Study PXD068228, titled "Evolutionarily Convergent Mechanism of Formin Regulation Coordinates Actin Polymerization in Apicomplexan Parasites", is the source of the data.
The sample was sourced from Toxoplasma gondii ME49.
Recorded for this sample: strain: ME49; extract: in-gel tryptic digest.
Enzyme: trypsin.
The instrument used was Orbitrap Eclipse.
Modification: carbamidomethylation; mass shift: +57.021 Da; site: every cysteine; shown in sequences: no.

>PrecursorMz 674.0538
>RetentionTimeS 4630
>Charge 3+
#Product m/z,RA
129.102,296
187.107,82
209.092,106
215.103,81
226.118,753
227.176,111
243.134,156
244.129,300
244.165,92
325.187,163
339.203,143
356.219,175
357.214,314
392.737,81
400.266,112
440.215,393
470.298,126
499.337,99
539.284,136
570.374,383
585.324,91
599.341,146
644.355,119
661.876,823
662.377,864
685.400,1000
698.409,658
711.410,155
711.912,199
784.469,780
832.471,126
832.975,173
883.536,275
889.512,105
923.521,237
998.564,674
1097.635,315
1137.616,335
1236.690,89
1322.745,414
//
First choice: DKIIEVPQVDVVDAVRPK
Confidence: 99%
PTMs: none | Molecular formula: C90H154N24O28 | Calculated monoisotopic mass: 2019.1364 Da | Precursor mass error: +1.5 ppm | Explained intensity: 96% | Bonds covered: 14 of 17
Interpreted peaks:
129.102: y(1)-H2O
187.107: internal VD-CO
215.103: internal VD
226.118: b(2)-H2O
227.176: internal II
243.134: internal IE
244.129: b(2)
244.165: y(2)
325.187: internal VPQ
339.203: b(3)-H2O
356.219: internal IIE
357.214: b(3)
392.737: y(7)²⁺
400.266: y(3)
440.215: internal PQVD
470.298: b(4)
499.337: y(4)
539.284: internal PQVDV
570.374: y(5)
599.341: b(5)
661.876: y(12)²⁺
662.377: y(12)²⁺ 13C
685.400: y(6)
698.409: b(6)
711.410: y(13)²⁺
711.912: y(13)²⁺ 13C
784.469: y(7)
832.471: y(15)²⁺
832.975: y(15)²⁺ 13C
883.536: y(8)
923.521: b(8)
998.564: y(9)
1097.635: y(10)
1137.616: b(10)
1236.690: b(11)
1322.745: y(12)